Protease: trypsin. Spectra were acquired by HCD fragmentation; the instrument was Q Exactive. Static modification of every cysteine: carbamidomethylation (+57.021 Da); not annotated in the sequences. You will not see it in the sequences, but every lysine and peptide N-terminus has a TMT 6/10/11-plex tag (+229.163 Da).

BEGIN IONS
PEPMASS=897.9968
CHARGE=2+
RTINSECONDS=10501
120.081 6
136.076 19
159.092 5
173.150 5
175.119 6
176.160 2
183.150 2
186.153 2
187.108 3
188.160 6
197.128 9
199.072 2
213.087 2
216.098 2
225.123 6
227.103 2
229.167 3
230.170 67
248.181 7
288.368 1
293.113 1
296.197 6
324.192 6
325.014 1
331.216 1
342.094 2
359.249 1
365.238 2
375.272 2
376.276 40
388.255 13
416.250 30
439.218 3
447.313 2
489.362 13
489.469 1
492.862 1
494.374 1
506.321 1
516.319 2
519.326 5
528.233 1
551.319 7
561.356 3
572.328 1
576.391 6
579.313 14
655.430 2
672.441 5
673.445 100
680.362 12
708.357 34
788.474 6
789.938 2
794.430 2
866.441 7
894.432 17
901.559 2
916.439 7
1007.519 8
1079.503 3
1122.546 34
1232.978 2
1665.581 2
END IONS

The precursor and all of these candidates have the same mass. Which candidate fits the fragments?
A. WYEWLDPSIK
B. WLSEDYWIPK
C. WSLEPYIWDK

WYEWLDPSIK (A). Totals of matched b and y ions: 12 for A, 2 for B and 2 for C.

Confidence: 0.99
Annotated peaks:
imm. Y	136.076
imm. W	159.092
DP internal	213.087
tag ion	230.170
YE internal	293.113
y1-NH3	359.249
y1	376.276
a1	388.255
b1	416.250
y2	489.362
a2	551.319
y3	576.391
b2	579.313
y4-H2O	655.430
y4	673.445
a3	680.362
b3	708.357
y5	788.474
a4	866.441
b4	894.432
y6	901.559
b5	1007.519
b6	1122.546